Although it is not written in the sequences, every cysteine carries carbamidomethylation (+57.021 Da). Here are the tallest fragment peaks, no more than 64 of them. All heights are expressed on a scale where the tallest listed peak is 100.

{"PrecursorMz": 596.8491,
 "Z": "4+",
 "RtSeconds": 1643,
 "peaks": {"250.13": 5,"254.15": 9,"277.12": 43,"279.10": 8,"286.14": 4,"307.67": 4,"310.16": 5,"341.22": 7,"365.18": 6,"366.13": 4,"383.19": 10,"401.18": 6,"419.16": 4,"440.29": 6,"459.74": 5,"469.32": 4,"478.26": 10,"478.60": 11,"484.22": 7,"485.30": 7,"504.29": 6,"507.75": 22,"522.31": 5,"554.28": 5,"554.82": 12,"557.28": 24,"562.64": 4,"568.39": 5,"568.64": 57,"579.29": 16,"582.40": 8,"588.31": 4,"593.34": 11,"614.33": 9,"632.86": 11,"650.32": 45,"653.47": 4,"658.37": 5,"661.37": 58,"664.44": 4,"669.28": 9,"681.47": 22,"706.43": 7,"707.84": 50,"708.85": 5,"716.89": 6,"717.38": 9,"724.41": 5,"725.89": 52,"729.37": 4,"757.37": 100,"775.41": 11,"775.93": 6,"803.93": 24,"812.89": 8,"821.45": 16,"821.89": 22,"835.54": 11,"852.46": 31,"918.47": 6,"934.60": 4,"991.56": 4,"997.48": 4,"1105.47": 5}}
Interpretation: LKNLLVPGVEGGVTVHIPTRER
Estimated confidence: almost certain, 99%
Other candidates: none close
Monoisotopic mass: 2383.3700 Da | Error: -1.1 ppm | Explained intensity: 40% | Backbone bonds with an ion: 11 of 21 | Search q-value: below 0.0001 | Observed mass: 2383.367 Da
Matched peaks: {"658.37": "y5", "504.29": "y8^2", "554.82": "y9^2", "632.86": "y11^2", "661.37": "y12^2", "725.89": "y13^2", "803.93": "y15^2", "852.46": "y16^2", "568.64": "y16^3", "469.32": "b4", "582.40": "b5", "681.47": "b6", "835.54": "b8", "934.60": "b9", "716.89": "y13-H2O^2", "717.38": "y13-NH3^2", "664.44": "b6-NH3", "653.47": "a6", "254.15": "VPG internal", "286.14": "GVE internal", "341.22": "NLL internal", "383.19": "PGVE internal", "440.29": "NLLV internal"}

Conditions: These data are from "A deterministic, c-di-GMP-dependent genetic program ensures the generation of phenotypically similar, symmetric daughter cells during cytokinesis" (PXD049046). The sample material stems from Myxococcus xanthus. Recorded for this sample: material: cells; treatment: biotin 100 µM and cephalexin 35 µg/ml; time: 4 h; medium: 1% CTT liquid medium; extract: streptavidin enrichment of biotinylated proteins, on-bead tryptic digest. The sample was digested using trypsin. Spectra were recorded on Orbitrap Exploris 480 using HCD fragmentation.